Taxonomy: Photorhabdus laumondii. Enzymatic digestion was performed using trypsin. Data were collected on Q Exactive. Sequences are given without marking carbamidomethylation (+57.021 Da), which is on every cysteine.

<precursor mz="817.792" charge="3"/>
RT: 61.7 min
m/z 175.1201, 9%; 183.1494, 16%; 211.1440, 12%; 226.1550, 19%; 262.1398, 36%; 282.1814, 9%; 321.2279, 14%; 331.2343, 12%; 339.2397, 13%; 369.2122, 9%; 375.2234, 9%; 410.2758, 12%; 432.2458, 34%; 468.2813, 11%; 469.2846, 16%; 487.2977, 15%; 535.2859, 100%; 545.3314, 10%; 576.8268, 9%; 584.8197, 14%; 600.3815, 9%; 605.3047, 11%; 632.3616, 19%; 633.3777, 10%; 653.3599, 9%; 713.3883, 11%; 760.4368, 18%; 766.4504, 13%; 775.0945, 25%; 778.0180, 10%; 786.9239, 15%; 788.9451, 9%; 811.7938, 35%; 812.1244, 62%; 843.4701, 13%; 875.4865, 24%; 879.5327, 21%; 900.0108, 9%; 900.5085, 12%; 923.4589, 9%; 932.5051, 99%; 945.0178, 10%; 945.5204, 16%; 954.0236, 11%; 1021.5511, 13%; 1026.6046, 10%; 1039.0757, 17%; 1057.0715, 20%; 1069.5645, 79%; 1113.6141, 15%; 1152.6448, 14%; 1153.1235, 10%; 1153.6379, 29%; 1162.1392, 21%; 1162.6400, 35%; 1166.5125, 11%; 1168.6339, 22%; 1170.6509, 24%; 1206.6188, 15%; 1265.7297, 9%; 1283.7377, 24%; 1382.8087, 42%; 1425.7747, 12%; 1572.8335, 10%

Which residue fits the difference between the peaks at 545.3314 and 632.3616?
Gap of 87.0302 observed, consistent with residue mass 87.0320 for serine (S).

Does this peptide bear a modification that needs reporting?
None to report.

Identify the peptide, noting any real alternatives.
KPLANELLFGSLVHGGSVSIGLDK
Posterior probability: 0.99

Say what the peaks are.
[(535.2859, "y(11)++"), (932.5051, "y(10)+"), (1069.5645, "y(11)+"), (812.1244, "prec-NH3+++"), (1382.8087, "b(13)+"), (262.1398, "y(2)+"), (811.7938, "prec-H2O+++"), (1162.6400, "y(23)++ iso1"), (432.2458, "y(4)+"), (1153.6379, "b(11)-NH3+"), (775.0945, "y(23)+++"), (875.4865, "y(9)+"), (1170.6509, "b(11)+"), (1283.7377, "b(12)+"), (1168.6339, "y(12)+"), (879.5327, "b(8)+"), (1162.1392, "y(23)++"), (1057.0715, "y(21)++"), (632.3616, "y(6)+"), (226.1550, "b(2)+"), (760.4368, "b(14)++"), (1039.0757, "b(21)++"), (183.1494, "internal PL-CO"), (945.5204, "b(19)-NH3++"), (786.9239, "y(16)++"), (1113.6141, "y(22)++"), (321.2279, "b(3)-H2O+"), (584.8197, "y(12)++"), (1152.6448, "b(11)-H2O+"), (766.4504, "b(7)+"), (1021.5511, "y(20)++"), (339.2397, "b(3)+"), (843.4701, "y(17)++"), (900.5085, "y(18)++ iso1"), (1425.7747, "y(15)+"), (410.2758, "b(4)+"), (211.1440, "internal PL"), (954.0236, "b(19)++"), (713.3883, "y(15)++"), (545.3314, "y(5)+"), (1153.1235, "b(23)++"), (945.0178, "b(19)-H2O++"), (1026.6046, "b(9)+"), (1572.8335, "y(16)+"), (282.1814, "internal PLA"), (653.3599, "b(6)+"), (1265.7297, "b(12)-H2O+"), (788.9451, "b(15)++"), (576.8268, "b(11)-H2O++"), (900.0108, "y(18)++"), (375.2234, "y(3)+")]